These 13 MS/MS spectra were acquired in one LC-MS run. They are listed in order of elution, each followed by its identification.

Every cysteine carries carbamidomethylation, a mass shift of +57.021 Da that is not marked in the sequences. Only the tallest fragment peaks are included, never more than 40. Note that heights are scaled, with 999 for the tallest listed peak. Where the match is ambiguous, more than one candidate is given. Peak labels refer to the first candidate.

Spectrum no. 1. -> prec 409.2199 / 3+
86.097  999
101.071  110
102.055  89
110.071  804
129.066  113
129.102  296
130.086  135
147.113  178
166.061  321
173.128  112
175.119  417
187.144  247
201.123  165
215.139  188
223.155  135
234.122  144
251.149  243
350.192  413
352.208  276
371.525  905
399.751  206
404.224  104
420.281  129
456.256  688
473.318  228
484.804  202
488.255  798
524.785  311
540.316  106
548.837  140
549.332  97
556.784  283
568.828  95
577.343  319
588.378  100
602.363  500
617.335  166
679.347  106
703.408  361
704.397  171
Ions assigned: {"imm. L/I": 86.097, "imm. E": 102.055, "imm. H": 110.071, "y1+": 175.119, "a2+": 223.155, "b2+": 251.149, "y9+++": 371.525, "y8-CH4SO++": 456.256, "y8++": 488.255, "y9-CH4SO++": 524.785, "y9++": 556.784}
Best candidate: IHARPM[Oxidation]SIER
Match probability: 0.90

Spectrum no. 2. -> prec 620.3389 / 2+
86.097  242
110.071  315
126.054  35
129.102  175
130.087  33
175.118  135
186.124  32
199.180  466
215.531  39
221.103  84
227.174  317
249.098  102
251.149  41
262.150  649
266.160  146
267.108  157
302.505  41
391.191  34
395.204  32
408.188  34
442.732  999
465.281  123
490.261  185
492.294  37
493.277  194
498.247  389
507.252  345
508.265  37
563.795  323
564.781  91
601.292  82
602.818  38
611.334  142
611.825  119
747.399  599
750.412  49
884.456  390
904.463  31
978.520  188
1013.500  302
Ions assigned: {"imm. L/I": 86.097, "imm. H": 110.071, "y1+": 175.118, "a2+": 199.180, "b2+": 227.174, "int EH-H2O": 249.098, "y2+": 262.150, "int HK": 266.160, "int EH": 267.108, "y3+": 391.191, "int EHK": 395.204, "y7++": 442.732, "a4+": 465.281, "y4+": 490.261, "b4+": 493.277, "y8-H2O++": 498.247, "y8++": 507.252, "y9++": 563.795, "y5-H2O+": 601.292, "p-H2O++": 611.334, "p-NH3++": 611.825, "y6+": 747.399, "b6+": 750.412, "y7+": 884.456, "b8+": 978.520, "y8+": 1013.500}
Best candidate: LLEHKEVESR
Match probability: 0.99

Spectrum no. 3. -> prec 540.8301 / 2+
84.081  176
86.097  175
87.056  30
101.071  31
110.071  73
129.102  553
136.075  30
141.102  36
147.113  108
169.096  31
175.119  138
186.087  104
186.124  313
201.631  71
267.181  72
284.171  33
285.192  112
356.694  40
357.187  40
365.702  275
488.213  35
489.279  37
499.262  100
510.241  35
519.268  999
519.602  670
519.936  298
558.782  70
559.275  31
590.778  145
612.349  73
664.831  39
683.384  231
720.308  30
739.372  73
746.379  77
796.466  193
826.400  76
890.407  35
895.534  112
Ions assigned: {"imm. K-NH3": 84.081, "imm. L/I": 86.097, "imm. Q": 101.071, "imm. H": 110.071, "y1-H2O+": 129.102, "y1+": 147.113, "b2-NH3+": 169.096, "b2+": 186.124, "b3-H2O+": 267.181, "y2+": 284.171, "b3+": 285.192, "y4+": 499.262, "y5+": 612.349, "y6+": 683.384, "y7+": 796.466, "y8+": 895.534}
Best candidate: GKVLALSQHK
Match probability: 0.99

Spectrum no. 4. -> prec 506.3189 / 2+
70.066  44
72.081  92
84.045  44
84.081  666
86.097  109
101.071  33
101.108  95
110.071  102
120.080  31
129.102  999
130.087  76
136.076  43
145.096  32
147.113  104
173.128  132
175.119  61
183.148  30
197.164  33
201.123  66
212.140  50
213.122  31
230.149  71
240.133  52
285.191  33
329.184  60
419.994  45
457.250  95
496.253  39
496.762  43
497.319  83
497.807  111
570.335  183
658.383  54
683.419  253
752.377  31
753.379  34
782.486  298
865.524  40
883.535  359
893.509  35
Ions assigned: {"imm. P": 70.066, "imm. V": 72.081, "imm. Q-NH3": 84.045, "imm. K-NH3": 84.081, "imm. L/I": 86.097, "imm. Q": 101.071, "a1+": 101.108, "int TV-CO": 173.128, "y1+": 175.119, "int TV": 201.123, "b2-H2O+": 212.140, "b2-NH3+": 213.122, "b2+": 230.149, "y4+": 457.250, "p-H2O++": 497.319, "p-NH3++": 497.807, "y5+": 570.335, "y6+": 683.419, "y7+": 782.486, "y8-H2O+": 865.524, "y8+": 883.535}
Best candidate: KTVLIQGPR
Match probability: 0.99

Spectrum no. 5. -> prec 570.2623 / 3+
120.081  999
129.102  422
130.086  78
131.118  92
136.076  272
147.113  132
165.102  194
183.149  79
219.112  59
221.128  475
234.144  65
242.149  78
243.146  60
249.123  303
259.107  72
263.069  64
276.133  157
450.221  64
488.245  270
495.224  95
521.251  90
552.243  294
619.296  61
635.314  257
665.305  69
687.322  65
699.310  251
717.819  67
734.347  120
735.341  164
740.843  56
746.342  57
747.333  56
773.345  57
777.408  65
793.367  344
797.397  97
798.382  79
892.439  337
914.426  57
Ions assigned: {"imm. F": 120.081, "y1-H2O+": 129.102, "y1-NH3+": 130.086, "imm. Y": 136.076, "y1+": 147.113, "b2-NH3+": 259.107, "b2+": 276.133, "y6-CH4SO+": 488.245, "y5+": 495.224, "y6+": 552.243, "y7-CH4SO+": 635.314, "y7+": 699.310}
Best candidate: FQNKYNSQFGGSGM[Oxidation]K
Match probability: 0.90

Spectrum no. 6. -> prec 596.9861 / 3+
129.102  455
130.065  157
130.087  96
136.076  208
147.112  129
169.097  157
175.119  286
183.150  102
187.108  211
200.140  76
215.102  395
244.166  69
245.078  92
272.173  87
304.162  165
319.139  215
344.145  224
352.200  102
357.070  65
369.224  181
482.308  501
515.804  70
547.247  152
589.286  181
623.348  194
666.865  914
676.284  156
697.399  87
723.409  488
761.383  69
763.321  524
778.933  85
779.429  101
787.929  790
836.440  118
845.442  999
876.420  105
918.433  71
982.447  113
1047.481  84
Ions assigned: {"y1+": 175.119, "a2+": 187.108, "y3-NH3++": 200.140, "b2+": 215.102, "int DE": 245.078, "b3+": 344.145, "y8++": 515.804, "y10++": 623.348, "y11++": 666.865, "y12++": 723.409, "y13++": 787.929, "y14-H2O++": 836.440, "y14++": 845.442}
Best candidate: VDELSSQVREETIKR
Match probability: 0.99

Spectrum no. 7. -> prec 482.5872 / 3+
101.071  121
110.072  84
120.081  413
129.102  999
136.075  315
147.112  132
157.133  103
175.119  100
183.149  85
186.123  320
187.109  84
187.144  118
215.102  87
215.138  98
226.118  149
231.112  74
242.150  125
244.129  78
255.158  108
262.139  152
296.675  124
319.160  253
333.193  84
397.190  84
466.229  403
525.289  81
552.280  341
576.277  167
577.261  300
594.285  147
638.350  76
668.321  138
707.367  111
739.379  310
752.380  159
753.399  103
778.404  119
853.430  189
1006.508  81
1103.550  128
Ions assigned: {"imm. Q": 101.071, "imm. F": 120.081, "int GK": 186.123, "a2+": 187.109, "b2+": 215.102, "int LQ": 242.150, "y2-H2O+": 244.129, "y2+": 262.139, "y3+": 319.160, "int FGK": 333.193, "int PPMA": 397.190, "y4+": 466.229, "y10++": 552.280, "y5-H2O+": 576.277, "y5-NH3+": 577.261, "y5+": 594.285, "y6+": 707.367, "b7+": 739.379, "y7+": 778.404, "y9+": 1006.508, "y10+": 1103.550}
Best candidate: VDKPPMALQFGKD
Match probability: 0.99

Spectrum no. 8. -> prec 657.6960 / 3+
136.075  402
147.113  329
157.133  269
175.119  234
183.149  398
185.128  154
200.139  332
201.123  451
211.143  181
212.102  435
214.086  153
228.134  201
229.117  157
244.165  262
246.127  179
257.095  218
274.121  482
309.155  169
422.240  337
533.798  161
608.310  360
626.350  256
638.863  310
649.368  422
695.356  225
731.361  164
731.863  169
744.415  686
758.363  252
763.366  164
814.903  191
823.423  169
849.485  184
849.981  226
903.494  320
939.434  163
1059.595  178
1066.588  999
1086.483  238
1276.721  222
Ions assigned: {"y1+": 147.113, "y2+": 244.165, "a2+": 246.127, "b2+": 274.121, "int PNP": 309.155, "int PLPN": 422.240, "y10++": 533.798, "y6+": 626.350, "y12++": 638.863, "b6+": 695.356, "y14++": 744.415, "y16++": 849.485, "y16++ M+1": 849.981, "y10+": 1066.588, "y12+": 1276.721}
Best candidate: LCPLPNPIPTNKPGVEPK
Match probability: 0.90

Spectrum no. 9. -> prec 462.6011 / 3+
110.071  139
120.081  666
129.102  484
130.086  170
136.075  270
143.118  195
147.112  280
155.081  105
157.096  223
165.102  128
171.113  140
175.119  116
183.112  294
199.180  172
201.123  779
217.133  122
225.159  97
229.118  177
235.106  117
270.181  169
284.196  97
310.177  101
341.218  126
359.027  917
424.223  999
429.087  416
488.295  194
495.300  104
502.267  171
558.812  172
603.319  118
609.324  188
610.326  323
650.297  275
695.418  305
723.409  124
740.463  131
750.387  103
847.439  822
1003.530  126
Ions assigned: {"imm. F": 120.081, "a2+": 129.102, "int GI-CO": 143.118, "b2+": 157.096, "int GI": 171.113, "y1+": 175.119, "b3+": 270.181, "int GII": 284.196, "int GIIG": 341.218, "y7++": 424.223, "y4+": 488.295, "y9++": 502.267, "y10++": 558.812, "y5+": 603.319, "y6+": 750.387, "y7+": 847.439, "y9+": 1003.530}
Best candidate: VGIIGVPFDKGQR
Match probability: 0.99

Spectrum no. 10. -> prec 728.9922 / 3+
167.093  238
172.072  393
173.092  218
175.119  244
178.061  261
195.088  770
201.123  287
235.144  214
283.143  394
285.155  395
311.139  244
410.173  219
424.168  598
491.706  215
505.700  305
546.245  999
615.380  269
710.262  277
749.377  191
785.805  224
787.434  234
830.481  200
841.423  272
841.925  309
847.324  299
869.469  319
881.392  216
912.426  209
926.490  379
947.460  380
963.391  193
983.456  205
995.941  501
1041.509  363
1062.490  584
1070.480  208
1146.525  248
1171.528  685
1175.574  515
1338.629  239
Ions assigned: {"a2+": 167.093, "int GN": 172.072, "b2+": 195.088, "int LGN": 285.155, "b8++": 424.168, "b9++": 505.700, "y6+": 615.380, "b7+": 710.262, "b14++": 785.805, "y8+": 787.434, "b8+": 847.324, "y9+": 947.460, "b18++": 963.391, "y18++": 995.941, "y10+": 1062.490, "y11+": 1175.574, "y12+": 1338.629}
Best candidate: GHDDLGDHYLDCGDLGNALK
Match probability: 0.90

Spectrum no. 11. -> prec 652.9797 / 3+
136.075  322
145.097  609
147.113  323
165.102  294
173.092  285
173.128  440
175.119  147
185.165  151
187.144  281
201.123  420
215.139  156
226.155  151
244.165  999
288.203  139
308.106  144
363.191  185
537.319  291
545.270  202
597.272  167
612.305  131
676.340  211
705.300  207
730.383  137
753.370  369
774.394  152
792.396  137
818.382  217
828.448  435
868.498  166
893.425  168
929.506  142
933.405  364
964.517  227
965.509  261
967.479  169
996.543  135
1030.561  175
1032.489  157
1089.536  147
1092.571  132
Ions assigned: {"a2+": 145.097, "y1+": 147.113, "b2+": 173.092, "y2-H2O+": 226.155, "y2+": 244.165, "y4+": 545.270, "int PSGHFA": 597.272, "y5+": 705.300, "y6+": 818.382, "y7+": 933.405, "y8+": 1032.489}
Best candidate: TAPSGHFAGVVDLCWDPK
Match probability: 0.90

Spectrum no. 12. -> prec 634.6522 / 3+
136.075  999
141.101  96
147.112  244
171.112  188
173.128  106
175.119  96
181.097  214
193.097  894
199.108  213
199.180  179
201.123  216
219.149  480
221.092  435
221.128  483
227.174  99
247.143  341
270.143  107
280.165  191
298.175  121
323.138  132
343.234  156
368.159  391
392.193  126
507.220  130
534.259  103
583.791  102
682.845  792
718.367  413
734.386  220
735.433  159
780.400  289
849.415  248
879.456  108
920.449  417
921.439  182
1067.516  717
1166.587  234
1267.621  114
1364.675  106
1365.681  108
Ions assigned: {"imm. Y": 136.075, "y1+": 147.112, "int VA": 171.112, "int TV-CO": 173.128, "int PT-H2O": 181.097, "a2+": 193.097, "int PT": 199.108, "int TV": 201.123, "int FV-CO": 219.149, "b2+": 221.092, "int FV": 247.143, "int APT": 270.143, "int PTV-H2O": 280.165, "int PTV": 298.175, "b3+": 368.159, "y3+": 392.193, "y4+": 507.220, "y9++": 534.259, "y10++": 583.791, "y12++": 682.845, "y13++": 718.367, "y6+": 734.386, "y7+": 849.415, "y8+": 920.449, "y9+": 1067.516, "y10+": 1166.587, "b12+": 1267.621, "y12+": 1364.675, "y12+ M+1": 1365.681}
Best candidate: GYFVAPTVFADVKDNMK
Match probability: 0.99

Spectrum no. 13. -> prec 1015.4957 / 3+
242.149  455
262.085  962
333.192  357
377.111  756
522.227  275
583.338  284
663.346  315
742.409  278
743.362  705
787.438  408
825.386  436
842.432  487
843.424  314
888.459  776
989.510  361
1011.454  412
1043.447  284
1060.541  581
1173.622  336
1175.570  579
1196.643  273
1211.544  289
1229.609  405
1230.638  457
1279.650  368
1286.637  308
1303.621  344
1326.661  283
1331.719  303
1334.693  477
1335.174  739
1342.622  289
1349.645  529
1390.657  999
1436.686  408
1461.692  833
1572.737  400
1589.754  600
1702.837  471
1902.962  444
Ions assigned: {"int LQ": 242.149, "b2+": 262.085, "y2+": 333.192, "b3+": 377.111, "y4+": 583.338, "y5+": 743.362, "y6+": 842.432, "y14-NH3++": 843.424, "y7+": 989.510, "b9+": 1043.447, "y8+": 1060.541, "y9+": 1175.570, "b11-H2O+": 1211.544, "y21++": 1229.609, "y10+": 1303.621, "y23++": 1334.693, "b12+": 1342.622, "y11+": 1390.657, "y12+": 1461.692, "y13-NH3+": 1572.737, "y13+": 1589.754, "y14+": 1702.837, "y16+": 1902.962}
Best candidate: NM[Oxidation]DPLNENVVSLLQASQDAFVCHIWK
Match probability: 0.99

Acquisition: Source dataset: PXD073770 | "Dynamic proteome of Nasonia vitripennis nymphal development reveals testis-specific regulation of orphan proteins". Taxonomy: Nasonia vitripennis. Enzyme used for proteolysis: trypsin. The spectra were recorded on Q Exactive HF.